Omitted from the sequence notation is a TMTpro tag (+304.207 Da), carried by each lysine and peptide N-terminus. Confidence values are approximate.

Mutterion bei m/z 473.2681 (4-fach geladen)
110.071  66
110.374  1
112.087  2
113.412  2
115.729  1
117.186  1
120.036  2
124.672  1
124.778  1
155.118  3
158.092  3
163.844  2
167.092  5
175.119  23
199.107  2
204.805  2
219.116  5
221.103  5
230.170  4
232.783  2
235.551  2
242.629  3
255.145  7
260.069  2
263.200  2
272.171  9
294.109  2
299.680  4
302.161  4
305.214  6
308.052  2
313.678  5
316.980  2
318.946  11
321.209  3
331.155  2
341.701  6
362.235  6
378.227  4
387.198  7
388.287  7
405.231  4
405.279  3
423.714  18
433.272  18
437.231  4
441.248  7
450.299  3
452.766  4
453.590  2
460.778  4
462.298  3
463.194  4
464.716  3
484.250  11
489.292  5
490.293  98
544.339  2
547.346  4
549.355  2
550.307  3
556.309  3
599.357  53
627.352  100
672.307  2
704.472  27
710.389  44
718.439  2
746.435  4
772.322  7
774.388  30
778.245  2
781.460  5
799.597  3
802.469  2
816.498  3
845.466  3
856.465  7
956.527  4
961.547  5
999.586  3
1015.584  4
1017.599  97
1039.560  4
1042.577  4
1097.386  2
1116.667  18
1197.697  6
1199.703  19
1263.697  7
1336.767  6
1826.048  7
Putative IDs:
  GAGHM[+15.9949]VPTDKPR (high)
PTMs: oxidation on M5
Elemental formula: C69[13C]14H138N20[15N]4O23S
Theoretical neutral mass: 1889.0438 Da
Precursor error: -0.3 ppm
Source protein: Lysosomal protective protein (Ctsa, P16675)
Location: 448-459
Taxon: Mus musculus
Observed mass: 1889.043 Da
Labelled peaks:
mz,ion
175.119,y1 +R
272.171,y2 +P
704.472,y3 +K
460.778,y5 2+ +TD
1017.599,y6 +P
1116.667,y7 +V
1263.697,y8 +M[+15.9949]
362.235,b1 +G
433.272,b2 +A
490.293,b3 +G
627.352,b4 +H
774.388,b5 +M[+15.9949]
437.231,b6 2+ +V
158.092,y1-NH3
255.145,y2-NH3
802.469,y4-NH3
999.586,y6-H2O
1199.703,y8-CH4SO
1336.767,y9-CH4SO
710.389,b5-CH4SO
405.279,a2
462.298,a3
599.357,a4
199.107,internal-PT
746.435,internal-PTDK
110.071,H immonium
112.087,R-NH3 immonium
305.214,whole tag

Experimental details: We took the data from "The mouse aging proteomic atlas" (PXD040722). The sample material stems from Mus musculus. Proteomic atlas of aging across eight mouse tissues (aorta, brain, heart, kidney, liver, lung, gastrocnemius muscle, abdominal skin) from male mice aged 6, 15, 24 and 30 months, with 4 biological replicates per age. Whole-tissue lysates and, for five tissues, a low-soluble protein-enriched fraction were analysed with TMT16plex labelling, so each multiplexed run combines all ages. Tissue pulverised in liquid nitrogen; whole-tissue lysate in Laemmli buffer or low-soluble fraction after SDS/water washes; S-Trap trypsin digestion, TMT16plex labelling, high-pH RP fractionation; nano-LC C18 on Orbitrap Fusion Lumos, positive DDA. The sample: strain: C57BL/6J; genotype: wild type; mixed in run: ages 6, 15, 24 and 30 months. Digestion enzyme: trypsin. The instrument was Orbitrap Fusion Lumos.